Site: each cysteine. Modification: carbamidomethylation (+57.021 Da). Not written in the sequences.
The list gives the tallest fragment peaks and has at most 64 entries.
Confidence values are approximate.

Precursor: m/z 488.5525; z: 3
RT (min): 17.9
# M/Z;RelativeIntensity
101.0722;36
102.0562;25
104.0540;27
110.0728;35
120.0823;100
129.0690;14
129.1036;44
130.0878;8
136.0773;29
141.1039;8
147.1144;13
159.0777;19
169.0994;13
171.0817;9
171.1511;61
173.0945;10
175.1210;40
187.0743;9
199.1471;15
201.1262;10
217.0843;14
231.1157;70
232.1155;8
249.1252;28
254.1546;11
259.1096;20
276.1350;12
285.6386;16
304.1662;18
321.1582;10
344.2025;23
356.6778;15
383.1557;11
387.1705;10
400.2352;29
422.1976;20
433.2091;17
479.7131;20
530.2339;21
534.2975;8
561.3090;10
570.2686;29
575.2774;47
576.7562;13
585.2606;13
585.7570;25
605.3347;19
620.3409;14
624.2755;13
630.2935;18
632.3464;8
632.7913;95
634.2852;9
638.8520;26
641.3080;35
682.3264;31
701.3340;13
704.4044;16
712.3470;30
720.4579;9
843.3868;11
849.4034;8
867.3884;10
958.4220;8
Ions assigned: imm Q at 101.07, a1 at 102.06, imm M at 104.05, imm H at 110.07, imm F at 120.08, y1 at 175.12, internal TD at 217.08, a2 at 249.13, b2-H2O at 259.11, internal FQ at 276.14, y4^2 at 285.64, y2 at 304.17, y5^2 at 321.16, y6^2 at 356.68, b3-H2O at 387.17, y7^2 at 422.20, y3 at 433.21, y8^2 at 479.71, y9^2 at 530.23, y4 at 570.27, y10-H2O^2 at 585.26, y10-NH3^2 at 585.76, y5-NH3 at 624.28, y5 at 641.31, y6 at 712.35, y7 at 843.39, y8 at 958.42
Shortlist:
* EFQTDMAAHEER (confidence 99%)
Precursor error: +14.3 ppm
Cleavages seen: 9 of 11
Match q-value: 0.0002
Source protein: Spectrin alpha chain, non-erythrocytic 1 (SPTAN1, Q13813)
Protein's organism: Homo sapiens
Peptide ends: one end was not made by the enzyme
Order taken from the database: E1-Q3

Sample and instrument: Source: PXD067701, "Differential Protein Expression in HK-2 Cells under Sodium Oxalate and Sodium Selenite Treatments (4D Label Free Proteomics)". Material from Homo sapiens was analysed. Sample details: strain: HK-2; material: cells. Proteins were digested with trypsin. Fragmentation: HCD; instrument: Q Exactive.